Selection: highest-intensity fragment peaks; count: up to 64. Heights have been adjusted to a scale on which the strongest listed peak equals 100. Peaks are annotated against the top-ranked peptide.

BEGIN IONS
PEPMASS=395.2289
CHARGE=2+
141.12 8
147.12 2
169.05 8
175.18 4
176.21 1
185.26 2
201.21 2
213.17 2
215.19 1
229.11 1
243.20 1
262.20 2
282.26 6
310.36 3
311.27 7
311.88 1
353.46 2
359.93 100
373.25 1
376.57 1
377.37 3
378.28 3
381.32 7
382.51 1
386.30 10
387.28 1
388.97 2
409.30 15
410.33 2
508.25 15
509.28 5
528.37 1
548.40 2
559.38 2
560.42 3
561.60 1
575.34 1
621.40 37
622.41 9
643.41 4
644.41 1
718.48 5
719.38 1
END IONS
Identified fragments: y2 at 262.20, y3 at 409.30, y4 at 508.25, y5 at 621.40, y5(2+) at 311.27, y6 at 718.48, y6(2+) at 359.93, b2 at 169.05, b3 at 282.26, b4 at 381.32, b6 at 643.41, a2 at 141.12, precursor-18(2+) at 386.30, b4 13C at 382.51, y3 13C at 410.33, y4 13C at 509.28, y5 13C at 622.41, b6 13C at 644.41, y6 13C at 719.38
Peptide: APLVFDK (0.99)
Modified residues: none; Chemical formula: C38H60N8O10; Calculated mass: 788.4432 Da; Precursor mass error: +0.0 ppm; Share of listed intensity explained: 84%; Bond coverage: 6 of 6; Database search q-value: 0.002; Precursor neutral mass: 788.443 Da

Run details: The study covers Bathymodiolus thermophilus and Bathymodiolus azoricus. Sample conditions: material: gill tissue. The peptides result from digestion with trypsin. The fragment scans are low resolution (about ±0.5 m/z).